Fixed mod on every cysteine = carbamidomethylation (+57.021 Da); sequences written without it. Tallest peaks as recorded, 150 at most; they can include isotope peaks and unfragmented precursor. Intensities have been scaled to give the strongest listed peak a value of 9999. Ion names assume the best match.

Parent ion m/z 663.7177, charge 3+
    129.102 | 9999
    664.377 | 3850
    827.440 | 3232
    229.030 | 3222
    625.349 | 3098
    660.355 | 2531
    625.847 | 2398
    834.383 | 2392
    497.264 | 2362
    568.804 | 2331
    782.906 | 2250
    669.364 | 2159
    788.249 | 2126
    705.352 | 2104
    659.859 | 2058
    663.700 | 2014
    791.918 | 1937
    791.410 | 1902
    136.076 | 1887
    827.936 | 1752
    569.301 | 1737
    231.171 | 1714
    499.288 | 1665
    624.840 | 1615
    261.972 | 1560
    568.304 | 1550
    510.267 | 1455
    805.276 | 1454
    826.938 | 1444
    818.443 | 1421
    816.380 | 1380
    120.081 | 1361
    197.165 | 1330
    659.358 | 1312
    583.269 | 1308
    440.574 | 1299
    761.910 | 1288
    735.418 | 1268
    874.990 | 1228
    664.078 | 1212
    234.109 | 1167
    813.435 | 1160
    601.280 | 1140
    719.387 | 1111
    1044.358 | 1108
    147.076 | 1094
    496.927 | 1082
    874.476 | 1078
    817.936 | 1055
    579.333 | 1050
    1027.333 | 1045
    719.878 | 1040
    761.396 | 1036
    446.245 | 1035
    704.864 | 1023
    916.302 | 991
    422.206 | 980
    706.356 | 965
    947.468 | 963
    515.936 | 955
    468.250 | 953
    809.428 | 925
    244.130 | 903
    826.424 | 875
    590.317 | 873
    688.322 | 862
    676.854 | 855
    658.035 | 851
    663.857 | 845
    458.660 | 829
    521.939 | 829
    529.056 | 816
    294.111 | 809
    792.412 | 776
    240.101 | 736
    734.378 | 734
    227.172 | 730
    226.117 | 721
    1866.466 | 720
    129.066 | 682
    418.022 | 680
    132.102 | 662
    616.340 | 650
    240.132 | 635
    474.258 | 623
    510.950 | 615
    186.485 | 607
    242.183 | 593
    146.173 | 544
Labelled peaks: y2 +QM(+15.99) = 294.111 | y3 +K = 422.206 | y6 +TIV = 735.418 | y14(2+) = 704.864 | y15(2+) +L = 761.396 | y16(2+) +L = 817.936 | y17(2+) +L = 874.476 | b2 +KL = 242.183 | y16-NH3(2+) = 809.428 | p-NH3(3+) = 658.035 | y16(2+) 13C = 818.443
Leading candidate: KLLLLGAGESGKSTIVKQM(+15.99) (strong, 90%)
Modifications: oxidation on M19; Molecular formula: C87H157N23O27S; Calculated monoisotopic mass: 1988.1340 Da; Share of listed intensity explained: 9%; Bond coverage: 7 of 18; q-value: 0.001; Stretches of unproven order: K1-L2, G6-S13, T14-V16, Q18-M19

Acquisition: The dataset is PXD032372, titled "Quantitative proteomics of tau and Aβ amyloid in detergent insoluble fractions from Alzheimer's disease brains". The biological material was derived from Homo sapiens. The sample: material: frontal cortex; clinical group: Alzheimer's disease. Digestion protease: Lys-N. Fragment spectra were generated by HCD and measured on Orbitrap Eclipse.